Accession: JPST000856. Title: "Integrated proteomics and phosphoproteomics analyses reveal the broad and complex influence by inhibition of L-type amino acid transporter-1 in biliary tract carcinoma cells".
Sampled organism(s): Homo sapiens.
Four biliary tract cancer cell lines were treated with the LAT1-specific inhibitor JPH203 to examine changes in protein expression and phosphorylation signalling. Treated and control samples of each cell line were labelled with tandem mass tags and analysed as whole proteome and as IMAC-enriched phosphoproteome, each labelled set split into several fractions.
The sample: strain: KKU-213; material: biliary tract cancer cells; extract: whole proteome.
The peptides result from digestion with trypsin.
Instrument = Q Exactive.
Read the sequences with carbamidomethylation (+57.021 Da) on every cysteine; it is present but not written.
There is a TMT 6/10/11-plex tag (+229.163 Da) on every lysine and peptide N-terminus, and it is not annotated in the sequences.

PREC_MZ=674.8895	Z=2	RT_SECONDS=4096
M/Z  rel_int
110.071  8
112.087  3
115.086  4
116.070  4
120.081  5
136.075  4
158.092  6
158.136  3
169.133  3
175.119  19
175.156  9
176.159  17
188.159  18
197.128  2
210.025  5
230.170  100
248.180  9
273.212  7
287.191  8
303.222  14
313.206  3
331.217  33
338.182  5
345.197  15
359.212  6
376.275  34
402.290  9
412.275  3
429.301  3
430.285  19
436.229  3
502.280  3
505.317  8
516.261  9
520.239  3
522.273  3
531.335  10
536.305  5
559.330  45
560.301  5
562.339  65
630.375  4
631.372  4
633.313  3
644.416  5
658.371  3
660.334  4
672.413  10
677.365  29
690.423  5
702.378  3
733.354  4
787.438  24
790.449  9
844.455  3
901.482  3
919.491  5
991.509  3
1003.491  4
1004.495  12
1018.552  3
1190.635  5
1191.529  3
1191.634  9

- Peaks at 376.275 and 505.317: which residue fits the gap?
  Gap: 129.042 | Match: glutamate (E) | Residue mass: 129.043

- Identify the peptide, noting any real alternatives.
  TVEIN[+0.9840]GEK
ID confidence: secure

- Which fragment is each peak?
  230.17 is intact tag, 303.22 is a1, 331.22 is b1, 376.28 is y1, 402.29 is a2, 412.28 is b2-H2O, 430.29 is b2, 505.32 is y2, 531.34 is a3, 559.33 is b3, 562.34 is y3, 644.42 is a4, 660.33 is y4-NH3, 672.41 is b4, 677.37 is y4, 787.44 is b5, 790.45 is y5, 844.46 is b6, 901.48 is y6-H2O, 919.49 is y6, 1018.55 is y7

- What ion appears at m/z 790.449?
  The ion y5 accounts for m/z 790.449: the last 5 residues (INGEK), charge 1+.

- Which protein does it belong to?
  Ras-related protein Rab-30 (RAB30, Q15771), residues 50 to 57 (not unique: other genes encoding it, 1).

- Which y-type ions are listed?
  y1, y2, y3, y4, y5, y6 and y7.

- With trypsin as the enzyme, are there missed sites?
  None were missed.